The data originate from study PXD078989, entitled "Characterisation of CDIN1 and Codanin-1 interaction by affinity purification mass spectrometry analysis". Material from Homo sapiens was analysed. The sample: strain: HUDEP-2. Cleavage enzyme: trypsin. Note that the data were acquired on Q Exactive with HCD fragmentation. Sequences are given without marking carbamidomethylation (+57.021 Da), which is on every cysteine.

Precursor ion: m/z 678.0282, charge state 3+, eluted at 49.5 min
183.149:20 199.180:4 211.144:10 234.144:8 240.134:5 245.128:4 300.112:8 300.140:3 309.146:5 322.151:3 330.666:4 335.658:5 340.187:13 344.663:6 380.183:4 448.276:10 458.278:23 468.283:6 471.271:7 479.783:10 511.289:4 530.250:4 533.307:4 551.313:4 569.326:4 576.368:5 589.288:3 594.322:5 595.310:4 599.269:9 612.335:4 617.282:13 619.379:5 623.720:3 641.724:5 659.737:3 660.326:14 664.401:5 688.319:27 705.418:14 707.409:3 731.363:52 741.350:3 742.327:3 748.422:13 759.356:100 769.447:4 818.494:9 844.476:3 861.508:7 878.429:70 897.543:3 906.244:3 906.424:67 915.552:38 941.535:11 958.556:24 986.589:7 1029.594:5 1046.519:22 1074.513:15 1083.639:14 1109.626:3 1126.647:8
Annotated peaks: 234.144 (y2 +SK); 448.276 (y4 +TI); 619.379 (y5 +K[Carbamyl]); 748.422 (y6 +E); 861.508 (y7 +I); 958.556 (y8 +P); 479.783 (y8^2+); 1029.594 (y9 +A); 1126.647 (y10 +P); 530.250 (b4); 617.282 (b5 +S); 309.146 (b5^2+); 688.319 (b6 +A); 344.663 (b6^2+); 759.356 (b7 +A); 380.183 (b7^2+); 906.424 (b8 +F); 1074.513 (b10 +PA); 844.476 (y7-NH3); 941.535 (y8-NH3); 471.271 (y8-NH3^2+); 1109.626 (y10-NH3); 300.112 (b2-NH3); 599.269 (b5-H2O); 300.140 (b5-H2O^2+); 335.658 (b6-H2O^2+); 741.350 (b7-H2O); 742.327 (b7-NH3); 589.288 (a5); 660.326 (a6); 731.363 (a7); 878.429 (a8); 1046.519 (a10); 183.149 (internal PI-CO); 211.144 (internal PI); 245.128 (internal FP); 340.187 (internal PIE); 511.289 (internal PIEK[Carbamyl]); 612.335 (internal PIEK[Carbamyl]T)
Best match: CRVNSAAFPAPIEK[Carbamyl]TISK, 90%
Elemental formula: C88H146N26O27S
Monoisotopic mass: 2031.0571 Da
Mass error: +2.8 ppm
Bond coverage: 12 of 17
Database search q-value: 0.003
Precursor neutral mass: 2031.063 Da